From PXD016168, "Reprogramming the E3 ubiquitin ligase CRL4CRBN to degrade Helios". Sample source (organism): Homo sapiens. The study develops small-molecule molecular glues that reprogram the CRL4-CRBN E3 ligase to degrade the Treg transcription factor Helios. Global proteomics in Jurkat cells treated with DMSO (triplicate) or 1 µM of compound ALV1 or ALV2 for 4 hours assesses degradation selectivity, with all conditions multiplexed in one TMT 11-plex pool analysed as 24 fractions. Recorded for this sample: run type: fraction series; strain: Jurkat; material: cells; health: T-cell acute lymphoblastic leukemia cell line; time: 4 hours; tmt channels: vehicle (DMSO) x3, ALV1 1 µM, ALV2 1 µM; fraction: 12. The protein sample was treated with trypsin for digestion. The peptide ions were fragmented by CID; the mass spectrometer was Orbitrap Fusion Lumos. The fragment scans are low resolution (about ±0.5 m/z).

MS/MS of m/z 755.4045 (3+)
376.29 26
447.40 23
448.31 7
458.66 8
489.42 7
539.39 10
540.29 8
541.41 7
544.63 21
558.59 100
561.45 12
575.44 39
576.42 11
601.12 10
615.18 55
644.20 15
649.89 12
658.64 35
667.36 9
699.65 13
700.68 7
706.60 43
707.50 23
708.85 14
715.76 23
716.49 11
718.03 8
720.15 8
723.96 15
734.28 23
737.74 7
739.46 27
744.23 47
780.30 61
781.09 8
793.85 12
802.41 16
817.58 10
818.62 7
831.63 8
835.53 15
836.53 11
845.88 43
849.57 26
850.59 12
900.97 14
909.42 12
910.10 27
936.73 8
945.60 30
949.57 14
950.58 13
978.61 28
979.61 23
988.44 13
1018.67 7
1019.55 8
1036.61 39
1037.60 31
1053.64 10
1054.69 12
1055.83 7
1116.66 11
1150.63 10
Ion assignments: 376.29 [y1+], 447.40 [y2+], 575.44 [y3+], 835.53 [y5+], 949.57 [y6+], 1036.61 [y7+], 644.20 [y9++], 849.57 [b5+], 978.61 [b6+], 558.59 [b7++], 615.18 [b8++], 658.64 [b9++], 715.76 [b10++], 780.30 [b11++], 845.88 [b12++], 1018.67 [y7-H2O+], 1019.55 [y7-NH3+], 831.63 [b5-H2O+], 706.60 [y4+ or b10-H2O++], 448.31 [y2+ iso1], 576.42 [y3+ iso1], 850.59 [b5+ iso1], 1037.60 [y7+ iso1]
Peptide call: [TMT6plex]-LYTLEEHLSNEMQAK[TMT6plex] [almost certain, 99%]
Molecular formula: C94[13C]8H164N22[15N]2O31S | Cleavages seen: 10 of 14 | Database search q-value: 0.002 | Neutral mass: 2263.192 Da